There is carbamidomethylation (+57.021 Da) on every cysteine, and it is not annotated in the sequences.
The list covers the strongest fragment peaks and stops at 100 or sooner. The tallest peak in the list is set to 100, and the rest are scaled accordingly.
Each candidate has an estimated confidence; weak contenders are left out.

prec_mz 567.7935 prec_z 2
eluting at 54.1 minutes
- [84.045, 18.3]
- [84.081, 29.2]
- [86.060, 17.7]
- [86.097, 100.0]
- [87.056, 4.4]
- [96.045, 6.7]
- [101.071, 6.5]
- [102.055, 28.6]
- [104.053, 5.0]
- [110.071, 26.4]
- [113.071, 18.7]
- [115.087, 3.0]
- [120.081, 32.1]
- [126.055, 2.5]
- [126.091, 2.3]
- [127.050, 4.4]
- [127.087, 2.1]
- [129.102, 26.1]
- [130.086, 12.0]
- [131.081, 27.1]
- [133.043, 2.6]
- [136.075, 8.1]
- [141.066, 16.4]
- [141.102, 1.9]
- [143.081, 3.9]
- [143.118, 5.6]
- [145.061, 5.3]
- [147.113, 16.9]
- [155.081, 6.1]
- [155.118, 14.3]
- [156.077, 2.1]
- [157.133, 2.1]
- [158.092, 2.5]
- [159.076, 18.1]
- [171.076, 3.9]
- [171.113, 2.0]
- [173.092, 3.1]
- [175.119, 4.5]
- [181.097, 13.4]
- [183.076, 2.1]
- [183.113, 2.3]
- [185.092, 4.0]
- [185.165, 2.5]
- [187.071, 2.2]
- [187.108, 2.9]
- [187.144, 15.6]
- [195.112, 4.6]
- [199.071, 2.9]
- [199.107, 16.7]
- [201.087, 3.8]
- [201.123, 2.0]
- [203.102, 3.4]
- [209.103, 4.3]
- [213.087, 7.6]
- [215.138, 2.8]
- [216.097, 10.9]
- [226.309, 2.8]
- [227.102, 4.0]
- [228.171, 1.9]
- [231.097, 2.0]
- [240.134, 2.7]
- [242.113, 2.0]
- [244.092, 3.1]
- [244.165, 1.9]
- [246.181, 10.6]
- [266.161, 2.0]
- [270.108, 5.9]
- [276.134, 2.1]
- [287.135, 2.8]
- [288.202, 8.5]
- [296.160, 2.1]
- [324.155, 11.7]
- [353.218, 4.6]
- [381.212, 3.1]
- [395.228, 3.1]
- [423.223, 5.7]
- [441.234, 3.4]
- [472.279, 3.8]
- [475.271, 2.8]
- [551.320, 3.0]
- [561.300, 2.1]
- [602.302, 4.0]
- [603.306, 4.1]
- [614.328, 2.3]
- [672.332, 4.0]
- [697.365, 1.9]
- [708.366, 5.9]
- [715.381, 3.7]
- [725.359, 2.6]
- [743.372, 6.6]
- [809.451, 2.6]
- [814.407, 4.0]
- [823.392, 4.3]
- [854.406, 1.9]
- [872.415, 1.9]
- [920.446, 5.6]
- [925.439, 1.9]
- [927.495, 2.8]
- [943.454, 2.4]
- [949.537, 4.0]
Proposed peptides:
1) TLPDFTGDLR: 0.85
Monoisotopic mass: 1133.5717 Da; Precursor mass error: +0.7 ppm; Protein match: Lipopolysaccharide-binding protein (LBP, P18428); Position in protein: 58-67; Taxon: Homo sapiens; Specificity: one end was not made by the enzyme; Order taken from the database: T1-L2, T6-D8
Peak annotations: 86.097 (Imm-L/I); 120.081 (Imm-F); 158.092 (y1-NH3); 175.119 (y1); 187.144 (a2); 215.138 (b2); 288.202 (y2); 561.300 (y5); 708.366 (y6); 823.392 (y7); 920.446 (y8)

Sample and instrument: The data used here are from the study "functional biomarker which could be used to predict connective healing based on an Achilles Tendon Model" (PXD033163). Biological source: Homo sapiens. Sample conditions: material: Achilles tendon biopsy; clinical group: acute Achilles tendon rupture; method: C18 nanoLC, Q Exactive HF, data-dependent HCD. Digestion was done with trypsin. How were the ions fragmented? By HCD.